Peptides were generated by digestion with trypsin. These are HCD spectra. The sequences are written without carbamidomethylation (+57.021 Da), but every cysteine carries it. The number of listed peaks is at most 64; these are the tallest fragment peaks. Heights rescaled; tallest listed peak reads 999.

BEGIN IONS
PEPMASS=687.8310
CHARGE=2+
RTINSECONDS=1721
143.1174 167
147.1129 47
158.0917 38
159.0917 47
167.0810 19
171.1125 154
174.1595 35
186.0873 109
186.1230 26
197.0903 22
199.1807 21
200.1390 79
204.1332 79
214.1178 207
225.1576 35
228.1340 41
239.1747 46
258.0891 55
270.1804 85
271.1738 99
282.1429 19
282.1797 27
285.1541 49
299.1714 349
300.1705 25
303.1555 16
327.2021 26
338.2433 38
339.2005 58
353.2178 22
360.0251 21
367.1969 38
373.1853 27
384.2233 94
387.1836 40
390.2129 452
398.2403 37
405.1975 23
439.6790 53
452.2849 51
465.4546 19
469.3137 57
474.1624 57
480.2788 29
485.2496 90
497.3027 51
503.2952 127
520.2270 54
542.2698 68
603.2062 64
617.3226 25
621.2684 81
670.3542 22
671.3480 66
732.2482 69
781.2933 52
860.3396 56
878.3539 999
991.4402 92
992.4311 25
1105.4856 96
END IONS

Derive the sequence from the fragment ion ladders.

Given a precursor m/z of 687.8310 and a charge of 2+, the neutral mass equals 1373.647 Da.

y series, read from the C-terminus, starting from water plus a proton (19.018):
y1 147.1129: +128.0951 = K
y3 405.1975: +258.0846 = maybe E + E
y4 520.2270: +115.0295 = D
y5 621.2684: +101.0414 = T
y6 781.2933: +160.0249 = C(+57.02)
y7 878.3539: +97.0606 = P
y8 991.4402: +113.0863 = L/I
y9 1105.4856: +114.0454 = N
Interval from the last y ion to the full peptide (MH+): 269.17 = perhaps L/I + R (order unknown)

b series, reading in from the N-terminus, initial value a proton (1.007):
b2 171.1125: +170.1052 = perhaps A + V, or G + L/I (order unknown)
b3 270.1804: +99.0679 = V
b4 384.2233: +114.0429 = N
b5 497.3027: +113.0794 = L/I

That gives <170.1052>VNLPCTD<258.0846>K; these steps do not settle the rest. Any L could be I.

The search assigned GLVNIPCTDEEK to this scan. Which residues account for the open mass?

Gap 170.1052 -> GL (170.106)
Gap 258.0846 -> EE (258.085)
Its calculated mass is 1373.650 Da, and the precursor gives 1373.647.

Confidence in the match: 99%
Peak identities: 147.1129 = y1, 405.1975 = y3, 520.2270 = y4, 621.2684 = y5, 781.2933 = y6, 878.3539 = y7, 439.6790 = y7^2+, 991.4402 = y8, 1105.4856 = y9, 171.1125 = b2, 270.1804 = b3, 384.2233 = b4, 497.3027 = b5, 387.1836 = y3-H2O, 860.3396 = y7-H2O, 367.1969 = b4-NH3, 480.2788 = b5-NH3, 143.1174 = a2, 469.3137 = a5, 186.1230 = int. VN-CO, 200.1390 = int. NI-CO, 214.1178 = int. VN, 228.1340 = int. NI, 258.0891 = int. PC, 327.2021 = int. LVN, 474.1624 = int. PCTD, 603.2062 = int. PCTDE, 732.2482 = int. PCTDEE